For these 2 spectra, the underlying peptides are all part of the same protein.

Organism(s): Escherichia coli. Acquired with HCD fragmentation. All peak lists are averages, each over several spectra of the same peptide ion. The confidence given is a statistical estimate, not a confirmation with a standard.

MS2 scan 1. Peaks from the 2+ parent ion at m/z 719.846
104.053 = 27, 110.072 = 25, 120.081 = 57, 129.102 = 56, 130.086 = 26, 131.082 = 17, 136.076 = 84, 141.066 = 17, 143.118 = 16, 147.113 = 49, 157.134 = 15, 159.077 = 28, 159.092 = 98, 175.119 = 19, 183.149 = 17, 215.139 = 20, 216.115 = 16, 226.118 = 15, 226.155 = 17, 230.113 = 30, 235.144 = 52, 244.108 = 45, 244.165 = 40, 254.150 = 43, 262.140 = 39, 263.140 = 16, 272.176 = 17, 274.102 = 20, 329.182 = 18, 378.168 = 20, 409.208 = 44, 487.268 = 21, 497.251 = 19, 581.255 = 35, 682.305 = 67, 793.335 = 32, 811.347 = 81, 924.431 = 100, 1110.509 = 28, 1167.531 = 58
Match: GTLGWIETGDFDK (prob. 99%)
Labelled peaks: y1 147.11, y2 262.14, y3 409.21, y5 581.26, y6 682.31, y7 811.35, y8 924.43, y9 1110.51, y10 1167.53, b2 159.08, b4 329.18, y1-18 129.10, y1-17 130.09, y7-18 793.34, b2-18 141.07, b3-18 254.15, b5-18 497.25, a2 131.08, a3 244.17, int TL 215.14, int GW-28 216.12, int GW 244.11, int TGD 274.10, imm. F 120.08, imm. W 159.09, y2 isotope 263.14

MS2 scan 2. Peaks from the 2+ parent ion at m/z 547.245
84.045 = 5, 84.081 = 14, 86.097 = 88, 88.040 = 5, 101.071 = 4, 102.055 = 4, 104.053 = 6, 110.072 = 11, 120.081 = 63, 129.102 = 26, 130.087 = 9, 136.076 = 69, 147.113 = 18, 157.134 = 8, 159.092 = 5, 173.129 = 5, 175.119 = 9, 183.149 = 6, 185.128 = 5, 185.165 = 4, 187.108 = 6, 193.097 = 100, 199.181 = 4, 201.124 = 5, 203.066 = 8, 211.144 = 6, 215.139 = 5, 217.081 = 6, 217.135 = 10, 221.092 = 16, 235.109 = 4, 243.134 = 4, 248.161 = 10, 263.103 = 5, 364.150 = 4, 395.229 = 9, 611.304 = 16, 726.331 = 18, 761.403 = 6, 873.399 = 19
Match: GYFDSEFTK (prob. 99%)
Labelled peaks: y1 147.11, y2 248.16, y3 395.23, y5 611.30, y6 726.33, y7 873.40, b2 221.09, y1-18 129.10, y1-17 130.09, a2 193.10, int DS 203.07, int SE 217.08, int FD-28 235.11, int FD 263.10, int SEF 364.15, imm. E-18 84.05, imm. K-17 84.08, imm. D 88.04, imm. E 102.06, imm. F 120.08, imm. Y 136.08

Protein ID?
Translocation and assembly module subunit TamA (tamA, P0ADE4).

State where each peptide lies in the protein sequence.
GYFDSEFTK (157-165), GTLGWIETGDFDK (449-461).

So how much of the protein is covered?
Coverage 4% (22/577 residues).